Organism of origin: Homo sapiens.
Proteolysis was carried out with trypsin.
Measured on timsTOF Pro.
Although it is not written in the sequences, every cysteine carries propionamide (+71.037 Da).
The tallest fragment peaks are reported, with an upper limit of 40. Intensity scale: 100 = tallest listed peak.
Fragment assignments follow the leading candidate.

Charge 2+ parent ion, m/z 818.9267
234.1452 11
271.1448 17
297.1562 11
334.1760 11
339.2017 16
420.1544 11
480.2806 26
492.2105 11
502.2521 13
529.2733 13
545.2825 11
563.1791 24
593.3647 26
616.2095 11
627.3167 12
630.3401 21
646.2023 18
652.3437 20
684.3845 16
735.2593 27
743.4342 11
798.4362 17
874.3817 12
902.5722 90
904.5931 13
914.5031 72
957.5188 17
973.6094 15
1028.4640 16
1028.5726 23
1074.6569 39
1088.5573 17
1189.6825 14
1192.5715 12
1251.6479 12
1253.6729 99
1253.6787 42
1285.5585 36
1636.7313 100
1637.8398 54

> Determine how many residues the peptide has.
Peptide length = 15 residues.

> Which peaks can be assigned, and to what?
- y(2) +SK, 234.1452
- y(4) +FV, 480.2806
- y(5) +I, 593.3647
- y(8) +PVI, 902.5722
- y(9) +A, 973.6094
- y(10) +T, 1074.6569
- y(11) +D, 1189.6825
- b(5), 563.1791
- b(7) +TA, 735.2593
- internal FVS, 334.1760

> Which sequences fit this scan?
CGSEDTAPVIIFVSK (prob. 99%)

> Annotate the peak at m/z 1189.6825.
The signal at m/z 1189.6825 corresponds to y(11), namely the last 11 residues (DTAPVIIFVSK), charge 1+.